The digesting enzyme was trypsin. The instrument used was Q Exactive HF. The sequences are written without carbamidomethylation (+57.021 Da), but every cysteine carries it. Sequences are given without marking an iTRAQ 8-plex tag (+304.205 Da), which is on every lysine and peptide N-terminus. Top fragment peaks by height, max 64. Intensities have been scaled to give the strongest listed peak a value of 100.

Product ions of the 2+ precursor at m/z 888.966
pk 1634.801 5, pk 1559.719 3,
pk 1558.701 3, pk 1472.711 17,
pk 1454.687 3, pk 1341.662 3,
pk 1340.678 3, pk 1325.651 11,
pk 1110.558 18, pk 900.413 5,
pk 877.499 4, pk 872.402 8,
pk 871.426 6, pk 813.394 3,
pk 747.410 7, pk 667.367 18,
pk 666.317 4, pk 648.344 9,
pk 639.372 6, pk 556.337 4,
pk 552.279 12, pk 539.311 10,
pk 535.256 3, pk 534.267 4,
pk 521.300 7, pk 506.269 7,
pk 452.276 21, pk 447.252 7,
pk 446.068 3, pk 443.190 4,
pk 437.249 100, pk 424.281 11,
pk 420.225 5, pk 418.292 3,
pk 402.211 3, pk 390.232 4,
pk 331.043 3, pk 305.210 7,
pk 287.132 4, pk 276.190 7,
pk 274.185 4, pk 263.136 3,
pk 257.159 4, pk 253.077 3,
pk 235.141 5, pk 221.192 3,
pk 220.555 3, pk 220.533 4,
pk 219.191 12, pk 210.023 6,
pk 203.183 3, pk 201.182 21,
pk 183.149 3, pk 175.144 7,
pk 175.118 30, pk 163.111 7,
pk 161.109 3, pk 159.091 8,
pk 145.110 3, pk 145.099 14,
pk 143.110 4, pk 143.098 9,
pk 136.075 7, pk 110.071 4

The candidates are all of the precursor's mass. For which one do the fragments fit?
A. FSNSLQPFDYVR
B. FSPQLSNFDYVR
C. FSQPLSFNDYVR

Option C. Matches among the b and y ions: 8 for A, 11 for B and 14 for C.

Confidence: confident
Explained peaks: 136.075 is immonium Y, 175.118 is y1, 235.141 is internal-YV-CO, 257.159 is y2-NH3, 263.136 is internal-YV, 274.185 is y2, 305.210 is intact tag, 420.225 is y3-NH3, 424.281 is a1, 437.249 is y3, 452.276 is b1, 521.300 is b2-H2O, 534.267 is y4-H2O, 535.256 is y4-NH3, 539.311 is b2, 552.279 is y4, 639.372 is a3, 666.317 is y5, 667.367 is b3, 747.410 is b4-NH3, 813.394 is y6, 877.499 is b5, 900.413 is y7, 1110.558 is y9, 1325.651 is y11, 1340.678 is b9